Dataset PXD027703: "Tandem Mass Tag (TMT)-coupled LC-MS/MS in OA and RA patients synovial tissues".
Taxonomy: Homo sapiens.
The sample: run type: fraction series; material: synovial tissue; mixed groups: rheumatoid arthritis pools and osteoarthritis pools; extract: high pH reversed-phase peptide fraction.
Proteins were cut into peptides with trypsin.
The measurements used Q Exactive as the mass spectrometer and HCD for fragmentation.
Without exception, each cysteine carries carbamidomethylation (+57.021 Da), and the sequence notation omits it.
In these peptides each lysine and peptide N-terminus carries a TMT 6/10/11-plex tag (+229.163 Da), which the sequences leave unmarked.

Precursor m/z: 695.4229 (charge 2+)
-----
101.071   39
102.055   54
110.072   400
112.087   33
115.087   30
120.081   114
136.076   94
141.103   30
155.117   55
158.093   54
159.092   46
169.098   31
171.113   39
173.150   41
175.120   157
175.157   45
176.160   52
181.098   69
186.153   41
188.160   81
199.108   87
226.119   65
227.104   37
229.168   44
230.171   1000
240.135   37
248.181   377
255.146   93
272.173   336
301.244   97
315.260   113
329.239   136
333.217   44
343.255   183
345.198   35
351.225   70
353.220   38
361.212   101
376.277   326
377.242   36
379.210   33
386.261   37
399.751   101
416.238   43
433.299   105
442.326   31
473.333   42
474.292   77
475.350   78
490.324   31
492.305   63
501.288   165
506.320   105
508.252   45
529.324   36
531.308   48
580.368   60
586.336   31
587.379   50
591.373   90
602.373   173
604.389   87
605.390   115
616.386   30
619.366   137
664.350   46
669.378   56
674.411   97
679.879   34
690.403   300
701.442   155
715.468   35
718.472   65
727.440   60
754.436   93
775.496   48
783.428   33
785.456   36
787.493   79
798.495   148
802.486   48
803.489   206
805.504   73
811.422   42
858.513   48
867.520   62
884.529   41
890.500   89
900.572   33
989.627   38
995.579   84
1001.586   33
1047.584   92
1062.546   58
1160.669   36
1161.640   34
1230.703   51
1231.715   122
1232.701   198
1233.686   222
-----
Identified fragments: y1 = 175.12, y2 = 272.17, y7 = 785.46, y8 = 884.53, y9 = 1047.58, b1 = 343.26, b2 = 506.32, b3 = 605.39, b4 = 718.47, b5 = 805.50, b7 = 989.63, y1-NH3 = 158.09, y2-NH3 = 255.15, b3-H2O = 587.38, b5-H2O = 787.49, b6-H2O = 900.57, a1 = 315.26, imm(E) = 102.06, imm(R-NH3) = 112.09, imm(Y) = 136.08, cleaved tag = 230.17
Plausible peptides:
1. IYVISLAEPR | 0.99
Modified residues: only the fixed ones
Chemical formula: C62[13C]4H109N14[15N]O17
Calculated mass: 1388.8230 Da
Bond coverage: 8 of 9
Residues the ladder does not order: L6-A7
Probable second peptide in the scan: VGDYFFGK [z=2] - y1 = 376.28, b2 = 386.26, y2 = 433.30, b3 = 501.29, y3 = 580.37, b4 = 664.35, y4 = 727.44, b5 = 811.42, y5 = 890.50, y7 = 1062.55